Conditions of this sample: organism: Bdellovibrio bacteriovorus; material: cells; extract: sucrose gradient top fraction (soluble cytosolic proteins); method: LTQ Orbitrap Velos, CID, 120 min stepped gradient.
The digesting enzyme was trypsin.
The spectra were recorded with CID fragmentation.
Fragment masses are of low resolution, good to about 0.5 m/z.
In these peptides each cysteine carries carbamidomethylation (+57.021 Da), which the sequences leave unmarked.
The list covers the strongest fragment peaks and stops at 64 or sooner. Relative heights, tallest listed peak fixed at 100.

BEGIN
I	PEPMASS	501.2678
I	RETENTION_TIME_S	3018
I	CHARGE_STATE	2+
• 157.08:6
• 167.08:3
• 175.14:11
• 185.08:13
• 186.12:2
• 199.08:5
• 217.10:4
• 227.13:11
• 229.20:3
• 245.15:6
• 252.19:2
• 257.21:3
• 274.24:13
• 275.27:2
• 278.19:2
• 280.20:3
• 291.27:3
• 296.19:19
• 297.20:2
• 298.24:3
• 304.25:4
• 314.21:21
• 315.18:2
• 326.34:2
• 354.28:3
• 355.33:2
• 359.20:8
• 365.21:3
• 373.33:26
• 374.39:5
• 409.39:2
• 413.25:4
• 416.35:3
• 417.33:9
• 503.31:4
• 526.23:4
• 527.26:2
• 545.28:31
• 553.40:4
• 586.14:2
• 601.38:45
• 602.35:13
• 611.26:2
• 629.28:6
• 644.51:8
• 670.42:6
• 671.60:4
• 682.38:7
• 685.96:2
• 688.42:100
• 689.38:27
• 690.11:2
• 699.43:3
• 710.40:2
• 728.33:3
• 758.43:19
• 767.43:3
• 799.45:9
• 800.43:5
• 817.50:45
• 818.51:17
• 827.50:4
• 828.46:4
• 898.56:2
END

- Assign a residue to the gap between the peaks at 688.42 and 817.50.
  The gap is 129.08, which matches glutamate (E), residue mass 129.04.

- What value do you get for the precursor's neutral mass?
  1000.521 Da, which is the difference m/z − 1.00728 multiplied by 2.

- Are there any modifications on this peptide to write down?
  No, nothing to report.

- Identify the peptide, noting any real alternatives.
  1. SPESVEVVR - 0.99

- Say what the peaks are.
  167.08: b2-H2O; 175.14: y1; 185.08: b2; 257.21: y2-NH3; 274.24: y2; 296.19: b3-H2O; 314.21: b3; 373.33: y3; 374.39: y3 M+1; 601.38: y5; 602.35: y5 M+1; 611.26: b6-H2O; 629.28: b6; 670.42: y6-H2O; 688.42: y6; 689.38: y6 M+1; 710.40: b7-H2O; 728.33: b7; 799.45: y7-H2O or a8; 817.50: y7; 818.51: y7 M+1; 827.50: b8

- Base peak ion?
  The peak at m/z 688.42 comes from y6, that is, the last 6 residues (SVEVVR), charge 1+.

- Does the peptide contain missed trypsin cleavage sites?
  Count: 0.

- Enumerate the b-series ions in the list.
  b2, b3, b6, b7 and b8.

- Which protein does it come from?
  Threonine--tRNA ligase (thrS, Q6MML0, Bdellovibrio bacteriovorus), residues 70 to 78.